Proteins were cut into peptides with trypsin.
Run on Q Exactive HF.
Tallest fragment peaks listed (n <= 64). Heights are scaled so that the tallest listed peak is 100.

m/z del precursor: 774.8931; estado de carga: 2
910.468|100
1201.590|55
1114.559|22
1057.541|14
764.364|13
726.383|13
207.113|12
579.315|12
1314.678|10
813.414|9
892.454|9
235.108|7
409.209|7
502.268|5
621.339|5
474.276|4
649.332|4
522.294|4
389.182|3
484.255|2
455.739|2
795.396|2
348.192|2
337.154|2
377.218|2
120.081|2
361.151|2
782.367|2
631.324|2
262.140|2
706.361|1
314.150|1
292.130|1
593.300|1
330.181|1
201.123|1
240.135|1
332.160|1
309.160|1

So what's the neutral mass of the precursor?
Multiplying (m/z − 1.00728) by 2 gives a neutral mass of 1547.772 Da.

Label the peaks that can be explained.
910.468 → y8
1201.590 → y11
1114.559 → y10
1057.541 → y9
726.383 → y6
207.113 → a2
579.315 → y5
1314.678 → y12
813.414 → y7
892.454 → y8-H2O
235.108 → b2
409.209 → y3
502.268 → int(PSFGL)
649.332 → y12-NH3²⁺
522.294 → y4
389.182 → int(SGFP)
455.739 → y8²⁺
348.192 → b3
120.081 → immonium F
262.140 → y2
314.150 → int(FPS-H2O)
292.130 → int(SGF)
330.181 → b3-H2O
201.123 → int(LS)
332.160 → int(FPS)

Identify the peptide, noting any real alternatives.
SFLSGFPSFGLFDK - almost certain

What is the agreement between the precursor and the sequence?
Calc. m/z 774.8903, error +3.6 ppm.

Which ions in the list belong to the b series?
b2 and b3.